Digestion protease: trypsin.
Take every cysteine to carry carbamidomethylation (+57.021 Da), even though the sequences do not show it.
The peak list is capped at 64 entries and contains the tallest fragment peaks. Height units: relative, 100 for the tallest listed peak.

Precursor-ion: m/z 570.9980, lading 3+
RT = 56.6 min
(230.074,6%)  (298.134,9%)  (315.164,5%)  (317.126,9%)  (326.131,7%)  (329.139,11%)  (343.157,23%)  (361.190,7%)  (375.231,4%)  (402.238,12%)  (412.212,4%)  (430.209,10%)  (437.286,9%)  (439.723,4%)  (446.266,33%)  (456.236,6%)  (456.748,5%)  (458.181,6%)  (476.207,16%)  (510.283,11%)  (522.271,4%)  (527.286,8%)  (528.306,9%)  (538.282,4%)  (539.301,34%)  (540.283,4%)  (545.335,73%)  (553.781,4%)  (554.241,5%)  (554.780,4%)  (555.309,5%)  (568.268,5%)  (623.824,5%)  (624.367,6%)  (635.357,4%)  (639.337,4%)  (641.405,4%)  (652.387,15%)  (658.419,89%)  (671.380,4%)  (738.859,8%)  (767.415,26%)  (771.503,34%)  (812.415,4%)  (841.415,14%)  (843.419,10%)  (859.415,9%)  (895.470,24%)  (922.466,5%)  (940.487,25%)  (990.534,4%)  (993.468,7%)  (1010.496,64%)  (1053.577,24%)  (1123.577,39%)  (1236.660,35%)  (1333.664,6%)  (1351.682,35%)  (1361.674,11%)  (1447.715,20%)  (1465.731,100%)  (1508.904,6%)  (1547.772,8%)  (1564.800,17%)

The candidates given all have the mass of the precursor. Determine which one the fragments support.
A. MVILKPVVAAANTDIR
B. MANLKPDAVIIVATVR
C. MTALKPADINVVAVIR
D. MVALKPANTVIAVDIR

B. Matched b and y ions per candidate: 0 for A, 12 for B, 0 for C and 0 for D.

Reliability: 0.99
Fragment assignments:
658.419,y6+
545.335,y5+
771.503,y7+
446.266,y4+
940.487,b9+
1053.577,b10+
841.415,b8+
430.209,b4+
528.306,y5-NH3+
317.126,b3+
527.286,b10++
1508.904,y14+
922.466,b9-H2O+
375.231,y3+
412.212,b8-H2O++
Likely also present: FVNDLLDQDIHNLR, charge 3, m/z 571.29; its peaks: b4+ 476.207, y4+ 539.301, y5+ 652.387, y6+ 767.415, y7+ 895.470, y8+ 1010.496, y9+ 1123.577, y10+ 1236.660, y11+ 1351.682, y12+ 1465.731, y13+ 1564.800